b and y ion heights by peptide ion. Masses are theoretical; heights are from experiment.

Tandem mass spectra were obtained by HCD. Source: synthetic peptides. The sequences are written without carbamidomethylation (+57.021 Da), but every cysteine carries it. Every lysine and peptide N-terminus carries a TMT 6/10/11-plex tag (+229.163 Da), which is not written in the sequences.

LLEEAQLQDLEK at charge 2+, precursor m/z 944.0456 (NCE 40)
343.254 100 b1+
376.276 61 y1+
456.338 51 b2+
505.318 27 y2+
585.381 61 b3+
618.402 51 y3+
714.424 67 b4+
733.429 19 y4+
785.461 39 b5+
861.488 13 y5+
913.519 41 b6+
974.572 11 y6+
1026.603 11 b7+
1102.631 3 y7+
1154.662 4 b8+
1173.668 5 y8+
1269.689 11 b9+
1302.710 3 y9+
1382.773 1 b10+
1431.753 2 y10+
1544.837 2 y11+

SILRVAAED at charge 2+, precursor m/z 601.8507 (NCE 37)
134.045 5 y1+
263.087 12 y2+
317.202 17 b1+
334.124 7 y3+
350.239 37 b4++
399.774 6 b5++
430.286 26 b2+
435.292 15 b6++
470.811 23 b7++
504.230 2 y5+
535.332 100 b8++
543.370 17 b3+
660.331 5 y6+
773.415 10 y7+
886.499 14 y8+

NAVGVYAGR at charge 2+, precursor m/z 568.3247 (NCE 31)
175.119 35 y1+
232.140 6 y2+
303.178 5 y3+
344.213 32 b1+
415.250 37 b2+
466.241 9 y4+
514.319 33 b3+
565.309 6 y5+
571.340 57 b4+
622.331 43 y6+
670.409 100 b5+
721.399 37 y7+
792.436 48 y8+
833.472 52 b6+
904.509 34 b7+
961.530 30 b8+

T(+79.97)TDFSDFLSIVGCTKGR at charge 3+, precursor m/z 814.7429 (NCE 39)
175.119 100 y1+
411.184 15 b1+
503.787 33 y7++
560.329 19 y8++
603.845 34 y9++
627.259 33 b3+
660.387 28 y10++
690.446 16 y4+
733.921 90 y11++
834.951 24 y13++
850.477 27 y5+
907.498 98 y6+
908.485 95 y14++
976.386 48 b6+
1006.567 76 y7+
1016.522 40 y16++
1119.651 18 y8+
1123.455 16 b7+
1206.683 51 y9+
1319.767 15 y10+

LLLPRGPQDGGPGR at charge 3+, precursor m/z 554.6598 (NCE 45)
175.119 30 y1+
232.140 3 y2+
329.193 7 y3+
343.254 53 b1+
386.215 6 y4+
392.191 2 y8++
411.792 7 b5++
440.303 2 b6++
443.236 100 y5+
456.338 78 b2+
547.279 6 y11++
552.858 4 b8++
558.263 14 y6+
569.422 50 b3+
603.821 2 y12++
610.372 17 b9++
638.882 6 b10++
660.363 5 y13++
666.475 2 b4+
667.393 10 b11++
686.322 8 y7+
744.430 2 b13++
783.374 10 y8+
840.396 25 y9+
1333.779 1 b11+

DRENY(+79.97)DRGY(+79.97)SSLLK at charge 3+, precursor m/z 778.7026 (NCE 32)
345.197 43 b1+
376.276 37 y1+
489.360 21 y2+
501.298 12 b2+
602.444 11 y3+
616.834 100 y8++
629.774 18 b7++
630.341 6 b3+
674.347 11 y9++
689.476 10 y4+
744.384 6 b4+
776.508 15 y5+
779.800 9 b9++
795.862 10 y10++
852.883 12 y11++
917.405 5 y12++
923.374 7 b12++
979.916 9 b13++
995.455 26 y13++
1076.559 12 y7+
1102.440 24 b6+

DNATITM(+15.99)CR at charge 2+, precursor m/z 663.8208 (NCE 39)
175.119 50 y1+
335.150 21 y2+
345.197 71 b1+
459.240 21 b2+
530.277 29 b3+
631.325 100 b4+
744.409 43 b5+
845.457 21 b6+

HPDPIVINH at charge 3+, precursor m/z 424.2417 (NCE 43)
156.077 99 y1+
184.118 9 b1++
232.645 1 b2++
270.120 24 y2+
290.158 41 b3++
338.684 5 b4++
367.229 100 b1+
383.204 7 y3+
395.226 2 b5++
464.282 3 b2+
482.272 4 y4+
579.309 49 b3+
595.356 2 y5+
676.362 3 b4+
789.446 3 b5+

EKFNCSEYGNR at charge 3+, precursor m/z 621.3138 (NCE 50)
175.119 100 y1+
289.162 7 y2+
346.183 19 y3+
358.739 22 b2++
359.213 44 b1+
432.273 19 b3++
489.295 30 b4++
509.247 46 y4+
569.310 11 b5++
612.826 6 b6++
638.289 9 y5+
716.471 3 b2+
725.321 14 y6+
885.352 11 y7+
977.582 3 b4+
999.395 7 y8+
1146.463 6 y9+

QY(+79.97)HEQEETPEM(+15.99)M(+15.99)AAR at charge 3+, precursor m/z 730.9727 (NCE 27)
175.119 10 y1+
246.156 5 y2+
369.662 14 b3++
419.183 34 y7++
434.184 35 b4++
469.707 6 y8++
498.213 73 b5++
562.734 70 b6++
611.264 9 y5+
627.255 100 b7++
677.779 81 b8++
726.306 41 b9++
727.300 3 y12++
738.317 15 b3+
740.307 4 y6+
790.827 6 b10++
837.359 67 y7+
867.360 14 b4+
938.407 26 y8+
995.419 3 b5+
1067.450 12 y9+
1196.492 10 y10+
1253.504 4 b7+
1324.551 4 y11+

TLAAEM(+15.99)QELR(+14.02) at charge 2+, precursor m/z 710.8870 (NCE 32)
189.135 55 y1+
302.219 100 y2+
331.218 44 b1+
431.261 2 y3+
444.302 34 b2+
515.339 36 b3+
559.320 7 y4+
586.376 23 b4+
706.355 9 y5+
715.419 45 b5+
835.398 4 y6+
862.454 12 b6+
906.435 10 y7+
977.472 15 y8+
990.513 4 b7+
1090.556 14 y9+
1119.555 29 b8+
1232.639 10 b9+